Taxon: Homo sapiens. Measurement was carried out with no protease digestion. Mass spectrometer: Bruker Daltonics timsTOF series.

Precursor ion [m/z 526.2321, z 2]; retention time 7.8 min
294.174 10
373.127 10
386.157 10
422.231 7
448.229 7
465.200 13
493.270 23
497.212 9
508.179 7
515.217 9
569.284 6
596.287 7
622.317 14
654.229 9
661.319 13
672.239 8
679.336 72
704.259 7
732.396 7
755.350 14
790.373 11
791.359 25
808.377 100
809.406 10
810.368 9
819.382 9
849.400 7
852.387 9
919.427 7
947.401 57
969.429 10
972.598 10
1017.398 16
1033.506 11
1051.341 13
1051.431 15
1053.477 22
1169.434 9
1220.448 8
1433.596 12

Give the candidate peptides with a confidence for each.
NEEGEAQKF (firm, 99%)

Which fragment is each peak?
294.174 -> y2 | 373.127 -> b3 | 386.157 -> int GEAQ | 422.231 -> y3 | 493.270 -> y4 | 622.317 -> y5 | 661.319 -> y6-H2O | 679.336 -> y6 | 790.373 -> y7-H2O | 791.359 -> y7-NH3 | 808.377 -> y7 | 919.427 -> y8-H2O

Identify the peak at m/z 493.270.
The signal at m/z 493.270 corresponds to y4, namely the last 4 residues (AQKF), charge 1+.